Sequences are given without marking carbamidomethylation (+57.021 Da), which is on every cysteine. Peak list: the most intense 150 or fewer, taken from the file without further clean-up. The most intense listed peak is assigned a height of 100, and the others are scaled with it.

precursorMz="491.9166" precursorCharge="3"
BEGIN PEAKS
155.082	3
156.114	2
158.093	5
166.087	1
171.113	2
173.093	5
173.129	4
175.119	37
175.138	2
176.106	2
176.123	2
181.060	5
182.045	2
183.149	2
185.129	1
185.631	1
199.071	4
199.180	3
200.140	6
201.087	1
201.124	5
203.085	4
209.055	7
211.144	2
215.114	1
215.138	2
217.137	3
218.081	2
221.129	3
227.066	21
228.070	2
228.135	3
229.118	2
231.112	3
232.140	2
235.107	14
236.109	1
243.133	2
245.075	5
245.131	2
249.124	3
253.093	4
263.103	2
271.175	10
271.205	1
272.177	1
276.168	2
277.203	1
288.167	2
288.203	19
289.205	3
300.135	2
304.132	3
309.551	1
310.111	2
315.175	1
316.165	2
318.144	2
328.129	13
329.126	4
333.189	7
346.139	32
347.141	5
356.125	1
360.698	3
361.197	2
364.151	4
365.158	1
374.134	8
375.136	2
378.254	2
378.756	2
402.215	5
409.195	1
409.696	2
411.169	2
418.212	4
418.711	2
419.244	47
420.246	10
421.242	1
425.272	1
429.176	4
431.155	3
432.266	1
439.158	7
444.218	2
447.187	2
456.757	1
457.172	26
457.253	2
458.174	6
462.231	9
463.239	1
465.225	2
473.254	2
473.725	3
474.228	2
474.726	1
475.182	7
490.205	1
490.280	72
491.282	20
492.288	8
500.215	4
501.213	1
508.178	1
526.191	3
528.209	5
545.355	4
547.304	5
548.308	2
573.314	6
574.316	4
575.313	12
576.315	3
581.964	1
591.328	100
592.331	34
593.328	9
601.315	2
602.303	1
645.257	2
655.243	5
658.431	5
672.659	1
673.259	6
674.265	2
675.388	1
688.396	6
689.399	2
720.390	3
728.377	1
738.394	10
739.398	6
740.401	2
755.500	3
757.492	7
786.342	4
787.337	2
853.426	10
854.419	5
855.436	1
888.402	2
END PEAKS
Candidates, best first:
1. DHGESFLLLETGR (99%)
PTMs: none; Elemental formula: C64H100N18O22; Mass error: +1.4 ppm; Matched intensity: 16%; Bond coverage: 11 of 12; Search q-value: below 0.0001; Species: Cupriavidus metallidurans; Measured neutral mass: 1472.728 Da; Residues whose order the peaks leave open: D1-H2
Peak assignments:
175.119 → y1
232.140 → y2
333.189 → y3
462.231 → y4
575.313 → y5
688.396 → y6
253.093 → b2
310.111 → b3
439.158 → b4
526.191 → b5
673.259 → b6
786.342 → b7
158.093 → y1-NH3
215.114 → y2-NH3
315.175 → y3-H2O
316.165 → y3-NH3
444.218 → y4-H2O
508.178 → b5-H2O
655.243 → b6-H2O
328.129 → b6-H2O++
176.123 → y1 isotope
463.239 → y4 isotope
576.315 → y5 isotope
674.265 → b6 isotope
689.399 → y6 isotope

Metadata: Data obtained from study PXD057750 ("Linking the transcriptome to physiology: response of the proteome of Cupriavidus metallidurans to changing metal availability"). Organism: Cupriavidus metallidurans CH34. Sample details: medium: Tris-buffered mineral salt medium with sodium gluconate. Cleaved with trypsin. How were the spectra acquired? On Orbitrap Exploris 480, using HCD.